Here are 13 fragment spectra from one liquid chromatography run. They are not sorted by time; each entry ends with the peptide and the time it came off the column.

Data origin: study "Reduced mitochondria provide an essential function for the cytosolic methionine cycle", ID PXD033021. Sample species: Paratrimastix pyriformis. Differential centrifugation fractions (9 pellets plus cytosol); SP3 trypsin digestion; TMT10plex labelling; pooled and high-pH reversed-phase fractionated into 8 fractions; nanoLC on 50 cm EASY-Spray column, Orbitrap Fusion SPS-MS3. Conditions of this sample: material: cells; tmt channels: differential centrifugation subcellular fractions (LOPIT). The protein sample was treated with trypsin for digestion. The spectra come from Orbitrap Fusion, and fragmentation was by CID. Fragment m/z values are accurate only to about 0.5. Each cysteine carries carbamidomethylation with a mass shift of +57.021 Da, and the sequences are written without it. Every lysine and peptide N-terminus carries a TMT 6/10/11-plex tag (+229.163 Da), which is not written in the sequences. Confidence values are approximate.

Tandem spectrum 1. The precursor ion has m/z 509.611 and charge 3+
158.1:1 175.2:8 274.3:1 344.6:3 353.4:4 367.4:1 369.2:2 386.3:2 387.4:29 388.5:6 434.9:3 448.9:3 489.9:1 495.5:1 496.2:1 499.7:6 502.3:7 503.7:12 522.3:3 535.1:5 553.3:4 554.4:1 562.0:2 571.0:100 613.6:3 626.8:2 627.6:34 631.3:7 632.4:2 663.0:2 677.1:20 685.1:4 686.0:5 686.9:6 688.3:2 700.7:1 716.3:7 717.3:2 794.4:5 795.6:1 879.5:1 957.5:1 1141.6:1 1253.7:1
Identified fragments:
- 571.0: b7^2+
- 627.6: b8^2+
- 387.4: y3
- 677.1: b9^2+
- 503.7: precursor-H2O^3+
- 175.2: y1
- 631.3: y5
- 502.3: y4
- 388.5: y3 iso1
- 794.4: y6
- 553.3: b3-NH3
- 448.9: b5^2+
- 632.4: y5 iso1
- 386.3: b1
- 795.6: y6 iso1
- 554.4: b3-NH3 iso1
- 1141.6: y9
- 1253.7: b8
- 957.5: y7
Proposed sequence: RPSYYEDLVR
Assignment confidence: high, 99%
tR = 68.3 min

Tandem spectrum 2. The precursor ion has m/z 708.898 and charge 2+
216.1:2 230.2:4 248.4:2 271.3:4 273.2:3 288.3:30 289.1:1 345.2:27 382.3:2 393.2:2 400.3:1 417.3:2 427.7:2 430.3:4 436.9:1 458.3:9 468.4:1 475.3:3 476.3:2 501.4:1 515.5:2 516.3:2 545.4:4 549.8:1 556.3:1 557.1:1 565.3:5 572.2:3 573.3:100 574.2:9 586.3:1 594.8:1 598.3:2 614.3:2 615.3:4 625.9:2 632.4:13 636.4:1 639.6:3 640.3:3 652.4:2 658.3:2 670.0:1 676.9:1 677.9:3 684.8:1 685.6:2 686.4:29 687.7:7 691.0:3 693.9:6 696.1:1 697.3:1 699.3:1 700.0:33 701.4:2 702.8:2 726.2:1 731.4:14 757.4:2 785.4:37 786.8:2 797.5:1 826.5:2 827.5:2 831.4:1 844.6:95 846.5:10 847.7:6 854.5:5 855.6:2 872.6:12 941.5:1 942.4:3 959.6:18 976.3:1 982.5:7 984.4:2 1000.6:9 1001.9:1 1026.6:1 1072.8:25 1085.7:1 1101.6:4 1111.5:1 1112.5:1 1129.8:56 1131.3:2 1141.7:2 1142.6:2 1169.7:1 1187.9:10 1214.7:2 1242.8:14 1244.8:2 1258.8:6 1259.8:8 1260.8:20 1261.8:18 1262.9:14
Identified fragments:
- 573.3: b3
- 844.6: y7
- 1129.8: b8
- 785.4: b5
- 700.0: precursor-H2O^2+
- 288.3: y2
- 686.4: b4
- 345.2: b1
- 1072.8: y9
- 959.6: y8
- 731.4: y6
- 1242.8: b9
- 632.4: y5
- 872.6: b6
- 1000.6: b7
- 458.3: b2
- 574.2: b3 iso1
- 982.5: b7-H2O
- 854.5: b6-H2O
- 430.3: a2
- 615.3: y5-NH3
- 1101.6: a8
- 271.3: y2-NH3
- 942.4: y8-NH3
- 757.4: a5
- 417.3: y3
- 855.6: b6-H2O iso1
Proposed sequence: DLDIVSQELR
Assignment confidence: high, 99%
tR = 108.1 min

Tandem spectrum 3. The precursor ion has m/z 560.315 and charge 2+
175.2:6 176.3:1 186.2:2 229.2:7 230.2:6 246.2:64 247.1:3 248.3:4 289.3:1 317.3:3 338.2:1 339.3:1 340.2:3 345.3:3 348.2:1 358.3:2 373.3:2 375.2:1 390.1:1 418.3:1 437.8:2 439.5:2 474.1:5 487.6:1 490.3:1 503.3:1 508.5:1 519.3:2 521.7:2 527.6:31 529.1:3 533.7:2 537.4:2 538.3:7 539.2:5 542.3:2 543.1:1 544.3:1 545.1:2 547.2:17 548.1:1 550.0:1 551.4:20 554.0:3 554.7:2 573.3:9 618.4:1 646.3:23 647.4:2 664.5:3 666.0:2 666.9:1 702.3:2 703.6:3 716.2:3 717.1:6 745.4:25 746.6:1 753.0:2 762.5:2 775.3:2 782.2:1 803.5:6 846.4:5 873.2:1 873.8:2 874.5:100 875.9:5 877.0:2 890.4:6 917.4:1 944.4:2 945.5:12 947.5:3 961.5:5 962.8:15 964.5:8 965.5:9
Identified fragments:
- 874.5: b6
- 246.2: y2
- 745.4: b5
- 646.3: b4
- 551.4: precursor-H2O^2+
- 547.2: b3
- 945.5: b7
- 573.3: y5
- 175.2: y1
- 803.5: y7
- 846.4: a6
- 317.3: b1
- 702.3: y6
- 519.3: a3
- 647.4: b4 iso1
- 548.1: b3 iso1
- 746.6: b5 iso1
Proposed sequence: STEVVEAR
Assignment confidence: high, 99%
tR = 46.0 min

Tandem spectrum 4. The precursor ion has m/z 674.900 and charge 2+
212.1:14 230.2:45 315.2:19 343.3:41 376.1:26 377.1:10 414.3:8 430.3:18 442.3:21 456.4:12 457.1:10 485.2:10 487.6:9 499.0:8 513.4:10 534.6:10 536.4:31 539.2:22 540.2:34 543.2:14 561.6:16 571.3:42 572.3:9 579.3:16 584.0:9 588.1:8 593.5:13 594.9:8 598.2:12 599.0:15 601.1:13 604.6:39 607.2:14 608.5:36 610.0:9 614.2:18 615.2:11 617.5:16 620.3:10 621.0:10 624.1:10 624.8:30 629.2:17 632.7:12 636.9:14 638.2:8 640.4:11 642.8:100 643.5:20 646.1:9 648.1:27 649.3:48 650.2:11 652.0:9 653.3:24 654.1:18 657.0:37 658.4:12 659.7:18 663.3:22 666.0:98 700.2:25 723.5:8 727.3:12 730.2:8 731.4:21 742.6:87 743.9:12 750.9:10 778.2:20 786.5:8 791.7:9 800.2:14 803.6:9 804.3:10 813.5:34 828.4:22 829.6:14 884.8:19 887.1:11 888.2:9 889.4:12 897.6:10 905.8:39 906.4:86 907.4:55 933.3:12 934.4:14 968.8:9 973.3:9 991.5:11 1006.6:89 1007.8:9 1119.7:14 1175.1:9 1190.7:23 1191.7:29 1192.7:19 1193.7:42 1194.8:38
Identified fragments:
- 666.0: precursor-H2O^2+
- 1006.6: y6
- 907.4: y5
- 649.3: y3
- 571.3: b3
- 343.3: b1
- 813.5: b5
- 536.4: y2
- 376.1: y1
- 700.2: b4
- 442.3: b2
- 778.2: y4
- 315.2: a1
- 543.2: a3
- 650.2: y3 iso1
- 572.3: b3 iso1
- 973.3: b6
- 414.3: a2
Proposed sequence: IVEELCK
Assignment confidence: high, 99%
tR = 93.3 min

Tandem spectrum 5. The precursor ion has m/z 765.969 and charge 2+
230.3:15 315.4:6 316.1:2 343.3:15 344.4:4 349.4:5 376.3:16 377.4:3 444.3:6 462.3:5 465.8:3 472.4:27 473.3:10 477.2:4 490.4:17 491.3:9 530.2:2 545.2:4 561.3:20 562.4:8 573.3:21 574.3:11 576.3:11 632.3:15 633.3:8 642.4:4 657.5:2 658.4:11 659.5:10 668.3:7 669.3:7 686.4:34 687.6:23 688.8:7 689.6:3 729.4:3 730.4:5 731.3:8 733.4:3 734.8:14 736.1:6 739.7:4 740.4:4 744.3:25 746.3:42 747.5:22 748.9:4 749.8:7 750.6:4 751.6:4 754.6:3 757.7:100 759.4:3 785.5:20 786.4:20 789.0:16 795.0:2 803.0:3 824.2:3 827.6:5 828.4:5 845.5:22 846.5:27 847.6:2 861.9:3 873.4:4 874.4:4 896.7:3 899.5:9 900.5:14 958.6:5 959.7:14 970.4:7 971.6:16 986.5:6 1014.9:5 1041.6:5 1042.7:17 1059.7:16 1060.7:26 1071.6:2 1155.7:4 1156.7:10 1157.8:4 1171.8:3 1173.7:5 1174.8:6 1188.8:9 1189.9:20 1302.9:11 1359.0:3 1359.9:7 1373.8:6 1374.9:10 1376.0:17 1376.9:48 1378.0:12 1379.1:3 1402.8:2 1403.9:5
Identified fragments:
- 746.3: y5
- 686.4: b4
- 472.4: b2 or y2-H2O
- 845.5: y6
- 573.3: b3
- 561.3: y3
- 785.5: b5
- 1042.7: y8-NH3
- 490.4: y2
- 1059.7: y8
- 376.3: y1
- 632.3: y4
- 343.3: b1
- 574.3: b3 iso1
- 658.4: a4
- 1188.8: y9
- 899.5: b6
- 562.4: y3 iso1
- 633.3: y4 iso1
- 315.4: a1
- 444.3: a2
- 958.6: y7
- 1155.7: b9
- 729.4: y5-NH3
- 377.4: y1 iso1
Proposed sequence: LETLVNAANK
Assignment confidence: high, 99%
tR = 104.9 min

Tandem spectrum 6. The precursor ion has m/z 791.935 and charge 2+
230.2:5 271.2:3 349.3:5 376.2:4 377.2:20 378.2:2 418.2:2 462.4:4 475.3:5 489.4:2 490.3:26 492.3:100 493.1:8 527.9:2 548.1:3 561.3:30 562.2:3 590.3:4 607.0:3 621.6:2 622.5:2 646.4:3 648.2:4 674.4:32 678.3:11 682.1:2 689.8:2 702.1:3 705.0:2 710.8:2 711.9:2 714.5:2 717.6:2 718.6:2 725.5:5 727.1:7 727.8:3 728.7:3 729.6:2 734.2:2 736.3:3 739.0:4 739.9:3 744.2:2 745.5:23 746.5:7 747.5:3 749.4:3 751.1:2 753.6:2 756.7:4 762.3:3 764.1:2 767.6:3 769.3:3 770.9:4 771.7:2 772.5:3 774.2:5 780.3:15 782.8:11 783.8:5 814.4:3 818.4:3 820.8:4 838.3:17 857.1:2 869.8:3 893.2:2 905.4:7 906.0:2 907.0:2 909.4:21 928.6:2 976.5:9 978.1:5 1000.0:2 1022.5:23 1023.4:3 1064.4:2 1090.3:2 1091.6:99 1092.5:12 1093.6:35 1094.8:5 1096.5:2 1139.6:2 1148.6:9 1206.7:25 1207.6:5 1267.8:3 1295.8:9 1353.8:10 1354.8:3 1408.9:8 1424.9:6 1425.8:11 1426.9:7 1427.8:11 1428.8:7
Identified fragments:
- 492.3: y4
- 1091.6: b8
- 1093.6: y10
- 674.4: b4
- 561.3: b3
- 490.3: b2
- 1206.7: y11
- 745.5: b5
- 1022.5: y9
- 909.4: y8
- 377.2: b1
- 838.3: y7
- 1092.5: b8 iso1
- 782.8: precursor-H2O^2+
- 678.3: y6
- 1295.8: b10
- 1148.6: b9
- 976.5: b7
- 493.1: y4 iso1
- 1408.9: b11
- 746.5: b5 iso1
- 349.3: a1
- 475.3: y4-NH3
- 1207.6: y11 iso1
- 590.3: y5-NH3
- 462.4: a2
- 646.4: a4
- 271.2: y2-NH3
- 1023.4: y9 iso1
- 562.2: b3 iso1
- 418.2: y3-NH3
- 378.2: b1 iso1
Proposed sequence: FLALACADGFLR
Assignment confidence: high, 99%
tR = 145.0 min

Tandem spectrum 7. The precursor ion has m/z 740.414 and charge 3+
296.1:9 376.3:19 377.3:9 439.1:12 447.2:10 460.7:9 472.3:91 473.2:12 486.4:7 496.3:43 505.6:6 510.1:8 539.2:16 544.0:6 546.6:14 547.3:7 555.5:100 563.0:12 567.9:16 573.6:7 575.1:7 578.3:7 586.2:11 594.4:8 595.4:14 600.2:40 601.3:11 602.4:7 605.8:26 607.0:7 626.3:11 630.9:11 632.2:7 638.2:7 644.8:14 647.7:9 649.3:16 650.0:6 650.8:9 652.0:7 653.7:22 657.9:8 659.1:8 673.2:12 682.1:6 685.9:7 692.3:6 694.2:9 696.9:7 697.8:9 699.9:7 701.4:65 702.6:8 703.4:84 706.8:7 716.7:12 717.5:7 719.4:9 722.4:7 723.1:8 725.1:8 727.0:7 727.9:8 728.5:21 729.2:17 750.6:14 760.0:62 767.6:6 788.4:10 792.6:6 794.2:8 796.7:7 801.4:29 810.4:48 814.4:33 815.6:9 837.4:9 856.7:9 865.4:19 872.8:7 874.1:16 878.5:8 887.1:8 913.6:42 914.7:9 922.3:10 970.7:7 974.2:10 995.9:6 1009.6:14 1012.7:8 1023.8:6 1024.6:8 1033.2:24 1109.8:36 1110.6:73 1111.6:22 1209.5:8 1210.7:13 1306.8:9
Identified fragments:
- 555.5: y10^2+
- 472.3: y4
- 703.4: b11^2+
- 1110.6: b8
- 701.4: y6
- 760.0: b12^2+
- 810.4: b13^2+
- 913.6: y8
- 600.2: y5
- 1109.8: y10
- 814.4: y7
- 605.8: y11^2+
- 1111.6: b8 iso1
- 1009.6: b7
- 595.4: b9-H2O^2+
- 1210.7: y11
- 473.2: y4 iso1
- 601.3: y5 iso1
- 856.7: y16^2+
- 1306.8: b10
- 914.7: y8 iso1
- 815.6: y7 iso1
- 837.4: b5
- 1012.7: y9
- 702.6: y6 iso1
- 722.4: b4
Proposed sequence: FMLTDTATPVVITQPSLR
Assignment confidence: high, 99%
tR = 140.0 min

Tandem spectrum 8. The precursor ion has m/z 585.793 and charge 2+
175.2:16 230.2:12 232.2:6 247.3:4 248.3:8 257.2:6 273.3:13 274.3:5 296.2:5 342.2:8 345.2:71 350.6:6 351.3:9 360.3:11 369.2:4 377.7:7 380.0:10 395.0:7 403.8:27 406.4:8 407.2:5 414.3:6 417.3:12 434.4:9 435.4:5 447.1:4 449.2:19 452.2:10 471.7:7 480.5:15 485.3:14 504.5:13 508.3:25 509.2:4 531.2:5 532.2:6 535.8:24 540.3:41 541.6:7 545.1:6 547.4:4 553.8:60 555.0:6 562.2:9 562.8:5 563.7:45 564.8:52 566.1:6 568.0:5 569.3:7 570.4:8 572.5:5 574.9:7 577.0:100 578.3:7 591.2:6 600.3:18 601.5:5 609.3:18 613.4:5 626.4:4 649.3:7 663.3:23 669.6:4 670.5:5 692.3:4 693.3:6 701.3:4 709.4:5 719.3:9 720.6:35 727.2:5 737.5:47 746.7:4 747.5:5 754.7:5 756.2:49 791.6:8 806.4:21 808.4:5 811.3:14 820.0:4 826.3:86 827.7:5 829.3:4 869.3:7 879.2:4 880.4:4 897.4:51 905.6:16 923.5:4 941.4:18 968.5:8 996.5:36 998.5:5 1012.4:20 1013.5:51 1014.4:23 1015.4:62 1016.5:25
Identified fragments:
- 577.0: precursor-H2O^2+
- 826.3: y6
- 345.2: b1
- 897.4: b5
- 737.5: b4
- 996.5: b6
- 508.3: b2
- 663.3: y5
- 609.3: b3
- 175.2: y1
- 417.3: y3-NH3
- 562.2: y4
- 719.3: b4-H2O
- 434.4: y3
- 968.5: a6
- 257.2: y2-NH3
- 709.4: a4
- 808.4: y6-H2O
- 880.4: b5-NH3
- 509.2: b2 iso1
Proposed sequence: DYTQCVR
Assignment confidence: high, 99%
tR = 49.1 min

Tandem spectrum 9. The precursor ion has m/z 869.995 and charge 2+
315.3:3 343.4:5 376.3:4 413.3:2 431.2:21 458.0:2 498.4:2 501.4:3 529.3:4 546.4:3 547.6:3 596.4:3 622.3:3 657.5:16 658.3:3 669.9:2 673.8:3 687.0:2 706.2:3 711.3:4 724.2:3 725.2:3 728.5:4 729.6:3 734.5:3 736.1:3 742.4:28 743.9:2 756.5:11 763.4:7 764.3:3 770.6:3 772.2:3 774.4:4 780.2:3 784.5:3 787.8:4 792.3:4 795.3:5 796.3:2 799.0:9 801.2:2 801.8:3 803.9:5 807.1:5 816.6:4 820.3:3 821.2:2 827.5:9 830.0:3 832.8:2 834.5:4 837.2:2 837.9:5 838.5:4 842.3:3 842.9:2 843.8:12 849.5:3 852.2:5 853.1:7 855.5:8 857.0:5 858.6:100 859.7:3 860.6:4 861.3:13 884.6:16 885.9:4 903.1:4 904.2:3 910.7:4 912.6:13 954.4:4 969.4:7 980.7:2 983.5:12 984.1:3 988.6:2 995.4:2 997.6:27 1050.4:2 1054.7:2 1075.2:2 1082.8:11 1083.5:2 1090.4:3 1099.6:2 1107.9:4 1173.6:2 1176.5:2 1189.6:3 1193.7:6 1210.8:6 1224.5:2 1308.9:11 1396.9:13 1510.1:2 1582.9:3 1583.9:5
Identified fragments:
- 742.4: y6
- 997.6: b7
- 431.2: y3
- 884.6: b6
- 657.5: b3
- 861.3: precursor-H2O^2+
- 1396.9: y12
- 912.6: y8
- 983.5: y9
- 756.5: b4
- 1308.9: b10
- 1082.8: y10
- 827.5: b5
- 855.5: y7
- 1210.8: y11
- 343.4: b1
- 838.5: y7-NH3
- 728.5: a4
- 658.3: b3 iso1
- 546.4: y4
- 315.3: a1
- 501.4: a2
- 980.7: b7-NH3
- 413.3: y3-H2O
Proposed sequence: LWQVAGIPVDQQR
Assignment confidence: high, 99%
tR = 122.0 min

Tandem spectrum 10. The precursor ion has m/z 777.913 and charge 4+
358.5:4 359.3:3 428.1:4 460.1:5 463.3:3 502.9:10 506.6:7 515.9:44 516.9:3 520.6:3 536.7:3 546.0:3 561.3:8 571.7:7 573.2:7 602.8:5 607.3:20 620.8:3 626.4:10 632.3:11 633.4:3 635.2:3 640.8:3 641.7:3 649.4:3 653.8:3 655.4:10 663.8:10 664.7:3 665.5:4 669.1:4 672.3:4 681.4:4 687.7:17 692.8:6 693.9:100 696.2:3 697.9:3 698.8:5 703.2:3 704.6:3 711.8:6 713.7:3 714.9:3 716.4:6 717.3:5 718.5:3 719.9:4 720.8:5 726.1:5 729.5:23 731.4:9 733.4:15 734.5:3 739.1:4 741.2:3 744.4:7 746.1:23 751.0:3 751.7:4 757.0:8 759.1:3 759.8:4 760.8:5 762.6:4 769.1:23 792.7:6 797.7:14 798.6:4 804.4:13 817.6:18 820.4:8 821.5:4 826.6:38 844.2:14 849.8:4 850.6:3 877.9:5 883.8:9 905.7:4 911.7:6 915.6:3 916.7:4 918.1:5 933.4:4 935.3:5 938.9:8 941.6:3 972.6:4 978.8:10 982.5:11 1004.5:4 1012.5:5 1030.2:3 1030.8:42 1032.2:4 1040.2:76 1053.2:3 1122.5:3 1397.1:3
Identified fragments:
- 693.9: b19^3+
- 1040.2: b19^2+
- 515.9: y10^2+
- 1030.8: y10 or b19-H2O^2+
- 826.6: b14^2+
- 729.5: y15^2+
- 769.1: b21^3+
- 817.6: b14-H2O^2+
- 733.4: y7
- 844.2: y18^2+
- 804.4: y8
- 632.3: y6
- 982.5: b18^2+
- 655.4: b18^3+
- 626.4: b17^3+
- 502.9: b7^2+
- 883.8: b25^3+
- 561.3: y5
- 938.9: b17^2+
- 460.1: y4
- 933.4: y9
- 633.4: y6 iso1
Proposed sequence: ALLPQHDPHIAAGTPGASDPEATATTAIR
Assignment confidence: high, 99%
tR = 89.1 min

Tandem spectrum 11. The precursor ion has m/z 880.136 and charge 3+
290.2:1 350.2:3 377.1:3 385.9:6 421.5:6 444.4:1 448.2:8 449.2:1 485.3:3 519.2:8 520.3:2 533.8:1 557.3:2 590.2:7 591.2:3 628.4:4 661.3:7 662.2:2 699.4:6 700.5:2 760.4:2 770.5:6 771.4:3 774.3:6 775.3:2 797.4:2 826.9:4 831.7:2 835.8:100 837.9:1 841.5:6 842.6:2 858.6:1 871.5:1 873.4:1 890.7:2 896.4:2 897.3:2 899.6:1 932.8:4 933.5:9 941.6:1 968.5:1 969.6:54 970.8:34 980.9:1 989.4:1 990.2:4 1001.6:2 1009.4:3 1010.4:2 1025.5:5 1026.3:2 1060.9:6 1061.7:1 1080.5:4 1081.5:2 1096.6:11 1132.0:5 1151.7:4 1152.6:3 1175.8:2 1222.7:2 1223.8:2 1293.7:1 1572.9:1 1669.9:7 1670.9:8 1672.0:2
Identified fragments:
- 835.8: y16^2+
- 969.6: b8
- 970.8: b8 iso1
- 1096.6: b20^2+
- 1670.9: y16 iso1
- 448.2: y4
- 519.2: y5
- 590.2: y6
- 1669.9: y16
- 661.3: y7
- 699.4: b5
- 770.5: b6
- 841.5: b7
- 774.3: y8
- 628.4: b4
- 377.1: y3
- 591.2: y6 iso1
- 771.4: b6 iso1
- 700.5: b5 iso1
- 775.3: y8 iso1
- 842.6: b7 iso1
- 662.2: y7 iso1
- 520.3: y5 iso1
- 557.3: b3
- 449.2: y4 iso1
- 873.4: y9
Proposed sequence: TLLAAAAQPPESEEQVLAAAASDR
Assignment confidence: high, 99%
tR = 128.5 min

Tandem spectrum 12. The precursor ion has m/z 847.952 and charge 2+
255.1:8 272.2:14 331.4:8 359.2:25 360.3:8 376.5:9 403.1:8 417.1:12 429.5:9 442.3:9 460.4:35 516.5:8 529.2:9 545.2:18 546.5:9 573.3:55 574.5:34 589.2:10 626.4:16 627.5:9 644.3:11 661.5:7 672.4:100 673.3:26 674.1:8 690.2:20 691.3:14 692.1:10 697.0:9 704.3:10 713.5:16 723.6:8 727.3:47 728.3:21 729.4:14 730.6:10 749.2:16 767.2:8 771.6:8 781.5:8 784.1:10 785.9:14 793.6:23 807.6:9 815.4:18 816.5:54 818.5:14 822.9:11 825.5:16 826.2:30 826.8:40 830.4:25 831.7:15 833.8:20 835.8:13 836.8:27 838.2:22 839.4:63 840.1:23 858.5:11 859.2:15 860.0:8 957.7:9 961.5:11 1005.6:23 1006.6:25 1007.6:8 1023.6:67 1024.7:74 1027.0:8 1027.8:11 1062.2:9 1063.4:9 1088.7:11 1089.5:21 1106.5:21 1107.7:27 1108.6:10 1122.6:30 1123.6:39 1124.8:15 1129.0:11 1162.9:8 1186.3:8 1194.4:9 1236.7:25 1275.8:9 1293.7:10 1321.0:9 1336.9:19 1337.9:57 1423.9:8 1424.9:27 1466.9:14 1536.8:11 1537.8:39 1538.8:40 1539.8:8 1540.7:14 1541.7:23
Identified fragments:
- 672.4: b4
- 1023.6: y7
- 839.4: precursor-H2O^2+
- 573.3: b3
- 460.4: b2
- 1122.6: y8
- 673.3: b4 iso1
- 359.2: b1
- 1005.6: b6
- 1106.5: b7
- 690.2: y5
- 1336.9: y10
- 272.2: y2
- 858.5: b5
- 1088.7: b7-H2O
- 589.2: y4
- 442.3: b2-H2O
- 403.1: y3
- 331.4: a1
- 1423.9: b9
- 360.3: b1 iso1
Proposed sequence: ETLVWFTWMPR
Assignment confidence: high, 99%
tR = 157.3 min

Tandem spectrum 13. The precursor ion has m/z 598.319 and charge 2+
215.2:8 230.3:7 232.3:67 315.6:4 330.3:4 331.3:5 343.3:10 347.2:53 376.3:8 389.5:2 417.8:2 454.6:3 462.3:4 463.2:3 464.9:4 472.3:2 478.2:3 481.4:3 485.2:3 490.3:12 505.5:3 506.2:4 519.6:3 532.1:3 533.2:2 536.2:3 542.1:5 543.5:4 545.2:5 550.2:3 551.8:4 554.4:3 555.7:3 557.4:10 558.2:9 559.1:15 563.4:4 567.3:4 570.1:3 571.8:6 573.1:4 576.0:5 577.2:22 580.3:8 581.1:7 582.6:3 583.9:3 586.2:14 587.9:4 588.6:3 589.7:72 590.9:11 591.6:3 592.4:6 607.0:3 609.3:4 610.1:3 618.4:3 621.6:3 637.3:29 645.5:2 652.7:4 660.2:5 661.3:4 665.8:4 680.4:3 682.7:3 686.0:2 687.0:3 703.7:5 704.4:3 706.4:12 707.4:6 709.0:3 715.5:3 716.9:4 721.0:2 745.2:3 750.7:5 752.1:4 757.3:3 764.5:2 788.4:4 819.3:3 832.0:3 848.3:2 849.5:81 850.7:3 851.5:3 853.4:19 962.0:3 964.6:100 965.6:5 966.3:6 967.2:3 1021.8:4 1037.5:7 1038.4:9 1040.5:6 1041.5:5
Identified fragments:
- 964.6: b6
- 849.5: b5
- 589.7: precursor-H2O^2+
- 232.3: y2
- 347.2: y3
- 637.3: b3
- 853.4: y7
- 559.1: y5
- 706.4: y6
- 490.3: b2
- 343.3: b1
- 707.4: y6 iso1
- 965.6: b6 iso1
- 472.3: b2-H2O
Proposed sequence: LFFPDDGR
Assignment confidence: high, 99%
tR = 108.3 min